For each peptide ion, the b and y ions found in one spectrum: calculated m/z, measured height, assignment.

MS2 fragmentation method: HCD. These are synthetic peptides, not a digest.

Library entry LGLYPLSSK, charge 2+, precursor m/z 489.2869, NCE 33
147.113	7	y1
171.113	14	b2
234.145	5	y2
266.160	4	y5^2
284.197	14	b3
321.177	23	y3
347.692	2	y6^2
434.261	6	y4
531.314	100	y5
544.313	1	b5
694.377	38	y6
807.461	16	y7
864.483	42	y8

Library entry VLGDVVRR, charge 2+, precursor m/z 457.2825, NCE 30
175.119	55	y1
213.160	31	b2
265.182	100	y4^2
270.181	5	b3
322.696	10	y5^2
331.220	4	y2
351.206	26	y6^2
385.208	10	b4
407.748	83	y7^2
430.288	9	y3
484.277	4	b5
529.357	13	y4
644.384	5	y5
701.405	59	y6
739.446	23	b7
814.489	13	y7

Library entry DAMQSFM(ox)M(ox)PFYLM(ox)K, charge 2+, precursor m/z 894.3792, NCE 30
147.113	53	y1
187.071	33	b2
294.148	65	y2
318.112	40	b3
407.232	63	y3
446.170	15	b4
533.202	11	b5
570.296	42	y4
717.364	9	y5
814.417	100	y6
827.306	12	b7
961.452	29	y7
974.342	10	b8
1108.488	21	y8
1255.556	14	y9
1342.588	28	y10

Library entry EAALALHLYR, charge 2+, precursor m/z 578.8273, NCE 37
175.119	22	y1
201.087	49	b2
272.124	100	b3
443.269	9	y7^2
885.531	36	y7
956.568	6	y8
982.536	2	b9

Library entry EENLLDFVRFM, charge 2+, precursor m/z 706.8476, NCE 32
150.058	4	y1
259.092	16	b2
373.135	32	b3
453.228	24	y3
486.219	10	b4
552.296	17	y4
699.365	38	y5
814.392	100	y6
927.476	75	y7
1040.560	19	y8
1154.603	22	y9

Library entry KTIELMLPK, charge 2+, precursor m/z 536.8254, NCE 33
147.113	19	y1
230.150	7	b2
244.166	100	y2
343.234	3	b3
357.250	15	y3
472.277	3	b4
488.290	8	y4
585.361	8	b5
601.374	13	y5
716.401	22	b6
730.417	19	y6
829.485	23	b7
843.501	33	y7
926.538	6	b8
944.549	38	y8

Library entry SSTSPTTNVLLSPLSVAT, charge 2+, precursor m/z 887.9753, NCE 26
120.066	5	y1
175.071	3	b2
191.103	23	y2
276.119	3	b3
290.171	6	y3
363.151	13	b4
377.203	8	y4
561.251	6	b6
587.340	71	y6
662.299	10	b7
674.372	100	y7
776.342	7	b8
787.456	12	y8
875.411	55	b9
900.540	19	y9
988.495	33	b10
999.608	2	y10
1101.579	69	b11
1113.651	2	y11
1188.611	71	b12
1398.747	8	b14
1412.800	6	y14
1485.780	8	b15

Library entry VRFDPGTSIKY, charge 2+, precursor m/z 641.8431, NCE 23
182.081	5	y1
310.176	31	y2
423.260	5	y3
430.717	3	b8^2
510.292	2	y4
518.272	94	b4
551.306	14	b10^2
765.414	84	y7
773.394	6	b7
860.426	20	b8
973.510	100	b9
1027.510	2	y9
1101.605	5	b10

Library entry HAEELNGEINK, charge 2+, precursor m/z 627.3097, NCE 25
147.113	14	y1
209.103	100	b2
261.156	43	y2
338.146	15	b3
347.661	1	b6^2
374.240	19	y3
376.172	1	b7^2
440.693	5	b8^2
467.188	13	b4
497.235	2	b9^2
503.282	3	y4
558.780	1	y10^2
560.304	10	y5
580.273	15	b5
674.347	13	y6
694.315	11	b6
751.337	5	b7
787.431	13	y7
880.380	38	b8
916.473	17	y8
993.464	35	b9
1045.516	74	y9
1107.506	14	b10
1116.553	41	y10

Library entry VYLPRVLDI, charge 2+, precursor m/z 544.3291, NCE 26
132.102	5	y1
247.129	8	y2
263.139	73	b2
356.721	3	y6^2
360.213	1	y3
376.223	10	b3
413.263	9	y7^2
421.268	1	b7^2
478.782	1	b8^2
494.795	1	y8^2
615.382	1	y5
629.377	1	b5
712.435	100	y6
728.445	3	b6
825.519	64	y7
841.529	9	b7
956.556	9	b8
988.583	16	y8

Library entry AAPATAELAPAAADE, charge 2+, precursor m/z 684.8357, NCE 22
143.081	1	b2
148.060	16	y1
240.134	6	b3
263.087	44	y2
311.171	8	b4
334.124	14	y3
405.162	7	y4
412.219	5	b5
476.199	2	y5
483.256	8	b6
573.251	100	y6
612.299	10	b7
644.289	39	y7
725.383	36	b8
757.373	5	y8
796.420	58	b9
886.415	4	y9
893.473	3	b10
957.452	2	y10
964.510	8	b11
1035.547	11	b12
1058.500	1	y11
1106.584	12	b13
1221.611	3	b14
1226.590	1	y13